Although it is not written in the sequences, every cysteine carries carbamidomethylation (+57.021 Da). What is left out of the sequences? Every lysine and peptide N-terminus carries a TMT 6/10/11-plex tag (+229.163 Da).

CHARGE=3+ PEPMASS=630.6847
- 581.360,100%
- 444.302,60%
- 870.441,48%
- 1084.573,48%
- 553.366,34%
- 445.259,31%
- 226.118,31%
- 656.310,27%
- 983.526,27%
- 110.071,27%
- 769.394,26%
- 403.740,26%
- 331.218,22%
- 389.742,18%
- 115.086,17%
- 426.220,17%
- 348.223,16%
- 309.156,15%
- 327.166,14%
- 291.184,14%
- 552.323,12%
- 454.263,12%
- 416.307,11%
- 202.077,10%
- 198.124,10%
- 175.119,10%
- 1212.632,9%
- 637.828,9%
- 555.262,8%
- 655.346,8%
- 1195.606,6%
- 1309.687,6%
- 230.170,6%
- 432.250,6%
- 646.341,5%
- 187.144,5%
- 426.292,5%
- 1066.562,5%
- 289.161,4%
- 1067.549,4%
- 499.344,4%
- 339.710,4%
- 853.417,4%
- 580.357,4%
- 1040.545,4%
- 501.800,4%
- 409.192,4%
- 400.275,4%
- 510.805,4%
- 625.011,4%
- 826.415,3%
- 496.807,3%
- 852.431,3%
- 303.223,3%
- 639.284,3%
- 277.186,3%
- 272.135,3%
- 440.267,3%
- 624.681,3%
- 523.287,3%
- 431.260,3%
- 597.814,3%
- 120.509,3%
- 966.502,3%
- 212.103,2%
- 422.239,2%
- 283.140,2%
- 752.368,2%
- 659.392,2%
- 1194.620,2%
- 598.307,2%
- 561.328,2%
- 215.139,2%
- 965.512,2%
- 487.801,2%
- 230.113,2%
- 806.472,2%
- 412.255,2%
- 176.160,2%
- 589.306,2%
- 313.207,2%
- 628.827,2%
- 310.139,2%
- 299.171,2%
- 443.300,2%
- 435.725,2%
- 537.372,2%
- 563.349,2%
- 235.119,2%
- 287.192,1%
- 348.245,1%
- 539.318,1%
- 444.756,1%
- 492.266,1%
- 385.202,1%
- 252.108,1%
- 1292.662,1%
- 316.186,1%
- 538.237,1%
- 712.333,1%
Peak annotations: 175.12 [y1 +R] | 289.16 [y2 +N] | 426.22 [y3 +H] | 555.26 [y4 +E] | 656.31 [y5 +T] | 769.39 [y6 +L] | 385.20 [y6^2] | 870.44 [y7 +T] | 435.73 [y7^2] | 983.53 [y8 +L] | 492.27 [y8^2] | 1084.57 [y9 +T] | 1212.63 [y10 +Q] | 1309.69 [y11 +P] | 655.35 [y11^2] | 331.22 [b1 +T] | 444.30 [b2 +I] | 581.36 [b3 +H] | 291.18 [b3^2] | 339.71 [b4^2 +P] | 806.47 [b5 +Q] | 403.74 [b5^2] | 454.26 [b6^2 +T] | 510.81 [b7^2 +L] | 561.33 [b8^2 +T] | 272.14 [y2-NH3] | 409.19 [y3-NH3] | 538.24 [y4-NH3] | 639.28 [y5-NH3] | 752.37 [y6-NH3] | 852.43 [y7-H2O] | 853.42 [y7-NH3] | 965.51 [y8-H2O] | 966.50 [y8-NH3] | 1066.56 [y9-H2O] | 1067.55 [y9-NH3] | 1194.62 [y10-H2O] | 1195.61 [y10-NH3] | 597.81 [y10-H2O^2] | 598.31 [y10-NH3^2] | 1292.66 [y11-NH3] | 646.34 [y11-H2O^2] | 426.29 [b2-H2O] | 563.35 [b3-H2O] | 445.26 [b6-H2O^2] | 501.80 [b7-H2O^2] | 552.32 [b8-H2O^2] | 659.39 [b10-H2O^2] | 303.22 [a1] | 416.31 [a2] | 553.37 [a3] | 624.68 [precursor-H2O^3] | 625.01 [precursor-NH3^3] | 187.14 [int TL-CO] | 198.12 [int PQ-CO] | 212.10 [int QT-H2O] | 215.14 [int TL] | 226.12 [int PQ] | 230.11 [int QT] | 235.12 [int HP] | 252.11 [int HN] | 309.16 [int PQT-H2O] | 316.19 [int TLT] | 327.17 [int PQT] | 110.07 [Imm-H] | 230.17 [cleaved tag]
Ranking:
* TIHPQTLTLTEHNR (confident)
Mods: only the fixed ones | Molecular formula: C79[13C]4H137N24[15N]O25 | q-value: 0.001 | Protein match: DNA mismatch repair protein MutS (EU348_03770, A0A411DIY9) | Location: 321-334 | Observed mass: 1889.032 Da

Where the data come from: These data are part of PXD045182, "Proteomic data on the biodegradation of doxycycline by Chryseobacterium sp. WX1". The sample derives from Chryseobacterium sp. P567. The sample: strain: WX1; material: cells; time: 24 h; medium: doxycycline degradation medium. Digestion of the proteins employed trypsin. Recorded with HCD fragmentation (instrument: Orbitrap Exploris 480).